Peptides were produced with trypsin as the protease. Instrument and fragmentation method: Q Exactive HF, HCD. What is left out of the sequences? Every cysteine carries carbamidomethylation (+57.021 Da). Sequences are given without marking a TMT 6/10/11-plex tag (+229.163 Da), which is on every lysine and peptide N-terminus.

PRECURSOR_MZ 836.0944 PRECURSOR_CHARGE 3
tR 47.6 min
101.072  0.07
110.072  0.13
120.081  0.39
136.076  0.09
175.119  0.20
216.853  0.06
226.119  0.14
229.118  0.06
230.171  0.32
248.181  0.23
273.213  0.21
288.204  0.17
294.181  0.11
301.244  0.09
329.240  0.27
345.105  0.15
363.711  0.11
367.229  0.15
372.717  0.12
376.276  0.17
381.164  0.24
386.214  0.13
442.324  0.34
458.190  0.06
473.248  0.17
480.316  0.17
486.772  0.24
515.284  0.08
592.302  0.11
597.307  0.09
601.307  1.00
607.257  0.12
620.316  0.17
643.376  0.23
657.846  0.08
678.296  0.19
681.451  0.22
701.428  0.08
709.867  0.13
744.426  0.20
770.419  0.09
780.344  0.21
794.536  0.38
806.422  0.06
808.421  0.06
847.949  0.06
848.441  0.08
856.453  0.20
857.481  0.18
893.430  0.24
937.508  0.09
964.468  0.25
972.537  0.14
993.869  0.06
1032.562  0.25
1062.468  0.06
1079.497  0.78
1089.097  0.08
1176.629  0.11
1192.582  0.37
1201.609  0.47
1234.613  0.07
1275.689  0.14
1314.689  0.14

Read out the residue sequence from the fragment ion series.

Precursor: m/z 836.0944; charge: 3+; neutral mass: 2505.261 Da.

Take water plus a proton (19.018) as the start and read the y series from the C-terminus:
y1 175.119: +156.101 = R
y3 386.214: +211.095 = a gap that fits N + P (order open)
y4 473.248: +87.034 = S
y5 620.316: +147.068 = F
y6 780.344: +160.028 = C(+57.02)
y7 893.430: +113.086 = L/I
y8 964.468: +71.038 = A
y9 1079.497: +115.029 = possibly D
y10 1192.582: +113.085 = L/I
Whole peptide (MH+) minus the last y ion: 1313.69 = unidentified residues

b series, read from the N-terminus, starting from a proton (1.007):
b1 367.229: +366.222 = H with the terminal +229.16
b2 480.316: +113.087 = L/I
b3 643.376: +163.060 = Y
b4 744.426: +101.050 = T
b6 972.537: +228.111 = a gap that fits D + L/I, or E + V, or M + P (order open)
b? 1201.609: +229.072 = a gap that fits D + N (order open)
b? 1314.689: +113.080 = L/I

Result: HLYT<228.111><229.072>LL<115.029>ALCFS<211.095>R, incomplete where a mass is shown. I and L are not distinguished.

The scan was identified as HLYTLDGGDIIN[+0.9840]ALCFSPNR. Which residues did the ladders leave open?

228.111: LD, 228.111 by calculation
229.072: GGD, 229.070 by calculation
115.029: N[+0.9840], 115.027 by calculation
211.095: PN, 211.096 by calculation
Total: 2505.252 Da calculated, 2505.261 Da from the precursor.

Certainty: near certain, 99%
Matched peaks: immonium H 110.072 | immonium F 120.081 | immonium Y 136.076 | y1 175.119 | int(LD) 229.118 | cleaved tag 230.171 | int(DGGD) 345.105 | b4-H2O^2 363.711 | b1 367.229 | b4^2 372.717 | y3 386.214 | y4 473.248 | b2 480.316 | b6^2 486.772 | b7^2 515.284 | b9-H2O^2 592.302 | b9^2 601.307 | y5 620.316 | b3 643.376 | b10^2 657.846 | b4 744.426 | y6 780.344 | y7 893.430 | y8 964.468 | b6 972.537 | y9-NH3 1062.468 | y9 1079.497 | y10 1192.582 | b9 1201.609 | b10 1314.689